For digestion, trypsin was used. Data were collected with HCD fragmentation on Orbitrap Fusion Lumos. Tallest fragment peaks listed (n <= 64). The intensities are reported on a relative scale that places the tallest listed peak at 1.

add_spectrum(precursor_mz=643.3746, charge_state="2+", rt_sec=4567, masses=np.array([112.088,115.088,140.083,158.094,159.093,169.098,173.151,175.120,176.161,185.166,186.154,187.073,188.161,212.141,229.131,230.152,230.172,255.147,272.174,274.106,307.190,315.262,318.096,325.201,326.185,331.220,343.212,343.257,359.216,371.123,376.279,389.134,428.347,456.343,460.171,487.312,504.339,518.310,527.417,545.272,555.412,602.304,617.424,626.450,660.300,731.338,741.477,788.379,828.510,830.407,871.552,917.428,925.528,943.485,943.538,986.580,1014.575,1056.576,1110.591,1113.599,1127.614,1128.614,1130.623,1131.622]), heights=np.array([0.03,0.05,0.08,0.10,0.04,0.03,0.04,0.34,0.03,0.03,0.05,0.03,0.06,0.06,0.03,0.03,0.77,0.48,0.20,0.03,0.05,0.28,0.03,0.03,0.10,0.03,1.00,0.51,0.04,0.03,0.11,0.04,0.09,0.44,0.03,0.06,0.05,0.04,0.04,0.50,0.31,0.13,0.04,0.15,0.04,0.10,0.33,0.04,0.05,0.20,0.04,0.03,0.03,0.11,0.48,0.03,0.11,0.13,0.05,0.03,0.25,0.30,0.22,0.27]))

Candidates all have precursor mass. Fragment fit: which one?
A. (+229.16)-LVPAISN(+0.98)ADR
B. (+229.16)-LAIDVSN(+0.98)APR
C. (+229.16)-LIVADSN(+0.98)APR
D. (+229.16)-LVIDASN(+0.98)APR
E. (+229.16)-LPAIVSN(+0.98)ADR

Candidate C. Count the b and y ions that match: 3 for A, 10 for B, 16 for C, 12 for D and 3 for E.

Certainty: 0.99
Fragment matches:
imm R-NH3: 112.09
y1-NH3: 158.09
int(AP): 169.10
y1: 175.12
int(AD): 187.07
tag ion: 230.17
y2-NH3: 255.15
y2: 272.17
int(ADS): 274.11
a1: 315.26
int(DSN(+0.98)): 318.10
y3-H2O: 325.20
y3-NH3: 326.19
y3: 343.21
b1: 343.26
int(ADSN(+0.98)): 389.13
a2: 428.35
b2: 456.34
a3: 527.42
y5: 545.27
b3: 555.41
b4: 626.45
y6: 660.30
y7: 731.34
b5: 741.48
b6: 828.51
y8: 830.41
b7-H2O: 925.53
y9: 943.49
b7: 943.54
a8: 986.58
b8: 1014.58